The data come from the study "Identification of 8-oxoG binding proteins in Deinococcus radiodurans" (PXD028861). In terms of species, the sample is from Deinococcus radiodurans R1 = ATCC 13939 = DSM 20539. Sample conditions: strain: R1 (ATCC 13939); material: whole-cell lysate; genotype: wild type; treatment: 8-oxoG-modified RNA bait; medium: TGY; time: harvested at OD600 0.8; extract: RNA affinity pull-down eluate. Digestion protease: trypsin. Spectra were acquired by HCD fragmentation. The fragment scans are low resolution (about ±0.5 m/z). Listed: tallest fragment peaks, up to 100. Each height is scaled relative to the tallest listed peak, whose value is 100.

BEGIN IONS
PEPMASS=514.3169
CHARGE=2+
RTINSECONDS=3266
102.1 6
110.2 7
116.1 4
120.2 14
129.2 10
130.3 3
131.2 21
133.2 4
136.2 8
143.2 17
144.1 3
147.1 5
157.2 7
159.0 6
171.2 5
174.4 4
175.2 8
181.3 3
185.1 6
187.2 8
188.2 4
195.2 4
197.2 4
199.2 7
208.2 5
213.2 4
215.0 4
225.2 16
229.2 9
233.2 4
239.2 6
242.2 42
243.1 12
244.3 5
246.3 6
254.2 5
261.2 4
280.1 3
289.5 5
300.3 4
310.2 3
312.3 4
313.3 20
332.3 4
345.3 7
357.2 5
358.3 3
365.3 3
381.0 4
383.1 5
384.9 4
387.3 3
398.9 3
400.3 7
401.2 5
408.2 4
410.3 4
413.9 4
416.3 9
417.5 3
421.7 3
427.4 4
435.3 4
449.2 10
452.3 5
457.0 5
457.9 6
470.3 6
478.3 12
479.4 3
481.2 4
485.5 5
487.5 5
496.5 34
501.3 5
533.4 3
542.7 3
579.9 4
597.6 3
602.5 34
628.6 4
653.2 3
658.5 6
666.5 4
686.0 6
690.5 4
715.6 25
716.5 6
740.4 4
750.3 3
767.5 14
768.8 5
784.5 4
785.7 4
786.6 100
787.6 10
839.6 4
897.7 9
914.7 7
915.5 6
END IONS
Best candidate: LQALSVAVAR (confidence 0.99)
PTMs: none; Chemical formula: C45H82N14O13; Monoisotopic mass: 1026.6186 Da; Precursor mass error: +0.6 ppm; Bond coverage: 8 of 9; Organism: Deinococcus radiodurans; Observed mass: 1026.619 Da
Ions assigned: 786.6: y8, 242.2: b2, 602.5: y6, 715.6: y7, 313.3: b3, 225.2: b2-NH3, 787.6: y8 isotope, 416.3: y4, 229.2: y2-NH3, 175.2: y1, 157.2: y1-H2O, 345.3: y3, 914.7: y9, 716.5: y7 isotope, 246.3: y2, 666.5: b7-NH3, 417.5: y4 isotope